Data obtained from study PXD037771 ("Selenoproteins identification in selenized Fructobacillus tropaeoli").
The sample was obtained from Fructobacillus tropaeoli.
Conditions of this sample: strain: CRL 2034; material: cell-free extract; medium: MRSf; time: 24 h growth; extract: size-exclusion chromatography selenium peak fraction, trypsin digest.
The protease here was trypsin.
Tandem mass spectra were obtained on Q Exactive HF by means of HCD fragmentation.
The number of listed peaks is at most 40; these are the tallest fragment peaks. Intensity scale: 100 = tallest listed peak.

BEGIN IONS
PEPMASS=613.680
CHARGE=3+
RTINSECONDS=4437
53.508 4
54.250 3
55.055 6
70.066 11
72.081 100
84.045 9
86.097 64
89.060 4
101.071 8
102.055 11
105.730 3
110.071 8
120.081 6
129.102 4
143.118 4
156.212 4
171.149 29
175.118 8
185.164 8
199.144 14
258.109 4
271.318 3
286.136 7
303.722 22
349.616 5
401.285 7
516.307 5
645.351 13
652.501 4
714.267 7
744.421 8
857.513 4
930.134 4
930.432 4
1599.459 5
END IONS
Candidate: VVADVAAQEVLVEDLLR [90%]
Modified residues: none
Calculated mass: 1838.0149 Da
Share of listed intensity explained: 71%
Backbone bonds with an ion: 7 of 16
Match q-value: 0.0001
Taxon: Fructobacillus tropaeoli
Neutral mass: 1838.018 Da
Stretches of unproven order: A3-V10
Matched peaks:
imm. V: 72.081
imm. L/I: 86.097
a(2): 171.149
b(2): 199.144
y(5): 645.351
imm. E: 102.055
imm. E-H2O: 84.045
y(1): 175.118
imm. Q: 101.071
y(6): 744.421
y(3): 401.285
int VAD: 286.136
y(4): 516.307
y(7): 857.513
int QE: 258.109